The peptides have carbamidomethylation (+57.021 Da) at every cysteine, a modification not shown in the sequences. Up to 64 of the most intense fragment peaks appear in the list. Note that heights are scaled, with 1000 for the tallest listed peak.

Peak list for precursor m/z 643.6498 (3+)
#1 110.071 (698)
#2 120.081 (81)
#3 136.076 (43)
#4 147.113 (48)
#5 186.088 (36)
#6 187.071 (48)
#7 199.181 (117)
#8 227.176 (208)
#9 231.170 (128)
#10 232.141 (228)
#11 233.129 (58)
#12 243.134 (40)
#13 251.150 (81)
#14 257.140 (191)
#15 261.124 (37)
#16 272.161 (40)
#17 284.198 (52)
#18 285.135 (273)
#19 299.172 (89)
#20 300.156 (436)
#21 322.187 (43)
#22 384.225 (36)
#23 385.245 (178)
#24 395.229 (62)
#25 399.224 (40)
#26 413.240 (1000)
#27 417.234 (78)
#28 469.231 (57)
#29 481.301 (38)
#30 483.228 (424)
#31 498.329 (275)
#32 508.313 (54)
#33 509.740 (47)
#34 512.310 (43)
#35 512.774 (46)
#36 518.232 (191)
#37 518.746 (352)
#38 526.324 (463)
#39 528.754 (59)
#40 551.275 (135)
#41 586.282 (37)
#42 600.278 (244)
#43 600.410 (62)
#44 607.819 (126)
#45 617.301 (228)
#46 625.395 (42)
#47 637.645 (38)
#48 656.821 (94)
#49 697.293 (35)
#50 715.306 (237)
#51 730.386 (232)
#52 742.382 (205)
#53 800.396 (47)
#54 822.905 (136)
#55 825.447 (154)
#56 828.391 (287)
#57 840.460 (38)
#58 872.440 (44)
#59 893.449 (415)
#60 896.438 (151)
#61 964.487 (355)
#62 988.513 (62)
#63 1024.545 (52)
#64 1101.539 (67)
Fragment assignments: {"232.141": "y2 +GR", "518.232": "y5 +GND", "617.301": "y6 +V", "730.386": "y7 +I", "893.449": "y8 +Y", "964.487": "y9 +A", "1101.539": "y10 +H", "551.275": "y10^2", "607.819": "y11^2 +L", "822.905": "y15^2", "896.438": "y16^2 +F", "285.135": "b2 +HF", "600.278": "b5 +TDV", "715.306": "b6 +D", "828.391": "b7 +L", "483.228": "b8^2 +H", "518.746": "b9^2 +A", "656.821": "b11^2 +YI", "697.293": "b6-H2O", "509.740": "b9-H2O^2", "257.140": "a2", "800.396": "a7", "637.645": "parent-H2O^3", "251.150": "internal-LH", "322.187": "internal-LHA", "384.225": "internal-IVGN", "110.071": "Imm-H", "120.081": "Imm-F", "136.076": "Imm-Y"}
ID: HFTDVDLHAYIVGNDGR [0.99]
Formula: C85H125N25O27; Calculated mass: 1927.9177 Da; Error: +5.1 ppm; Share of listed intensity explained: 55%; Precursor neutral mass: 1927.928 Da

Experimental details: The sample is from Homo sapiens. The spectra were recorded with HCD fragmentation.